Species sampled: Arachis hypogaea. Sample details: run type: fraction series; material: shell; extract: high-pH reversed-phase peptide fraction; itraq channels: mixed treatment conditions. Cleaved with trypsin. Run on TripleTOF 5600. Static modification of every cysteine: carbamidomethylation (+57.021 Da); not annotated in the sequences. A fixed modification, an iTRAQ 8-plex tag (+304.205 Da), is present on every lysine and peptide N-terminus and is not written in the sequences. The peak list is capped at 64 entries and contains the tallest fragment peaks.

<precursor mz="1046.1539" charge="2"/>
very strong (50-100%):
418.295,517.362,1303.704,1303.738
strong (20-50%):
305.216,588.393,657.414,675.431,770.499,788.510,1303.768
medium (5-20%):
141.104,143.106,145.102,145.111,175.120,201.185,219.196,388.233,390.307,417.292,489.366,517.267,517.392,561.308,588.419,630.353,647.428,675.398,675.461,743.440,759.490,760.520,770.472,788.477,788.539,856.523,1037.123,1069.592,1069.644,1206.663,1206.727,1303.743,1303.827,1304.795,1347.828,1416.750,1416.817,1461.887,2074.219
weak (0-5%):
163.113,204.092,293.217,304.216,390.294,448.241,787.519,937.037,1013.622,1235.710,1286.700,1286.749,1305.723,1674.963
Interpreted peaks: 175.120: y_1, 388.233: y_3, 517.267: y_4, 630.353: y_5, 743.440: y_6, 856.523: y_7, 1069.644: y_10, 1303.743: y_12, 1416.817: y_13, 418.295: b_1, 517.362: b_2, 588.393: b_3, 675.431: b_4, 788.510: b_5, 1461.887: b_12, 1286.700: y_12-NH3, 657.414: b_4-H2O, 770.499: b_5-H2O, 390.307: a_1, 489.366: a_2, 760.520: a_5, 1037.123: parent-H2O^2, 561.308: internal PHGGVL
Top candidate: LVASLPHGGVLLLENVR (0.99)
Modifications: only the fixed ones
Elemental formula: C88[13C]7H163N26[15N]O25
Theoretical neutral mass: 2090.2519 Da
Explained intensity: 48%
Cleavages seen: 12 of 16
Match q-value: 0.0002
Source protein: Phosphoglycerate kinase (Ahy_B08g090730, A0A444Y0K3)
Location: 188-204
Taxon: Arachis hypogaea
Measured neutral mass: 2090.293 Da
Stretches of unproven order: P6-H7, G8-V10, N15-V16